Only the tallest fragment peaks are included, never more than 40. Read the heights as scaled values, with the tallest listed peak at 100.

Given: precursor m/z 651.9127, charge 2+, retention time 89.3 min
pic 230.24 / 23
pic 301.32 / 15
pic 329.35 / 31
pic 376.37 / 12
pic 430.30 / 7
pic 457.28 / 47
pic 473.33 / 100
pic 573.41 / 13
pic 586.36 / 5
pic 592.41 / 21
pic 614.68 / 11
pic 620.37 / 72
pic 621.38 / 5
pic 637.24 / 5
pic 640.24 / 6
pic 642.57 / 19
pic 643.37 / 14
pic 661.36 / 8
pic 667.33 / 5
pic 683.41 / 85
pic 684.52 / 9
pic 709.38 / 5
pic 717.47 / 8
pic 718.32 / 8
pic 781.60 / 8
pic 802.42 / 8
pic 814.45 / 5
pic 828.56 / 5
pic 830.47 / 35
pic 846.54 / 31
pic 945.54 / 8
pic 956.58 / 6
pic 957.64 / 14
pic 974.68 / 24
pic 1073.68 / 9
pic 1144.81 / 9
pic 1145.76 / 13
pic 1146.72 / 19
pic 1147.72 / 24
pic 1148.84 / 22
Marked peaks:
376.37: y1
473.33: y2
586.36: y3
683.41: y4
846.54: y5
974.68: y6
329.35: b1
457.28: b2
620.37: b3
717.47: b4
830.47: b5
828.56: y5-H2O
956.58: y6-H2O
957.64: y6-NH3
301.32: a1
592.41: a3
802.42: a5
621.38: b3 M+1
684.52: y4 M+1
Plausible peptides:
#1 (+229.16)-VQYPLPK(+229.16) (firm)
Theoretical neutral mass: 1301.8113 Da
Explained intensity: 69%
Bond coverage: 6 of 6
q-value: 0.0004
Protein: Aminopeptidase M1-D (PAPYR_6207, A0ABQ8UFP6)
Species: Paratrimastix pyriformis
Observed mass: 1301.811 Da

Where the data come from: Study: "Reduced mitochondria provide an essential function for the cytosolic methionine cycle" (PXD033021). Sample species: Paratrimastix pyriformis. Sample conditions: material: cells; tmt channels: differential centrifugation subcellular fractions (LOPIT). Digestion of the proteins employed trypsin. Spectra from Orbitrap Fusion, fragmentation method CID. The fragment scans are low resolution (about ±0.5 m/z).